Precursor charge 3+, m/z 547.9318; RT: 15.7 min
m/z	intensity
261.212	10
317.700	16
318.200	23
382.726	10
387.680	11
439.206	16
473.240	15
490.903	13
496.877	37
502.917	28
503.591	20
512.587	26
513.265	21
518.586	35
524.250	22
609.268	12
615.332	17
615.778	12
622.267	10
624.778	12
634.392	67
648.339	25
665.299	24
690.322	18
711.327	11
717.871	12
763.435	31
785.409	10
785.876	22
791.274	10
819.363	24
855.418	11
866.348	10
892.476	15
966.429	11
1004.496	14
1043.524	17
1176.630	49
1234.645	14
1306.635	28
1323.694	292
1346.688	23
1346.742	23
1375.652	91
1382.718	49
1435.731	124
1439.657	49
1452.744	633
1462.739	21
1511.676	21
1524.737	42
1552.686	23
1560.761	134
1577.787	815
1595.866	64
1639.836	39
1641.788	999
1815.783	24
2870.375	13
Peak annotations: 634.392 (y5); 317.700 (y5^2); 763.435 (y6); 892.476 (y7); 1176.630 (y9); 1323.694 (y10); 1452.744 (y11); 622.267 (b4); 1439.657 (b10); 1435.731 (y11-NH3); 717.871 (y11-H2O^2); 1375.652 (b10-CH4SO); 711.327 (b10-H2O^2); 1641.788 (parent)
Likeliest peptide: (+42.01)-M(+15.99)EFRQEEFRKLA, probability 0.99
Modified residues: acetylation on the N-terminus and oxidation on M1 | Share of listed intensity explained: 56% | Cleavages seen: 8 of 11 | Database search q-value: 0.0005 | Measured neutral mass: 1640.774 Da | Order taken from the database: F8-K10, L11-A12

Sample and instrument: The sample originates from Rattus norvegicus. Conditions of this sample: material: striatal slice releasate; extract: C18 microbead capture. Protease treatment was omitted before the peptides were measured. Instrument for these spectra: timsTOF Pro 2.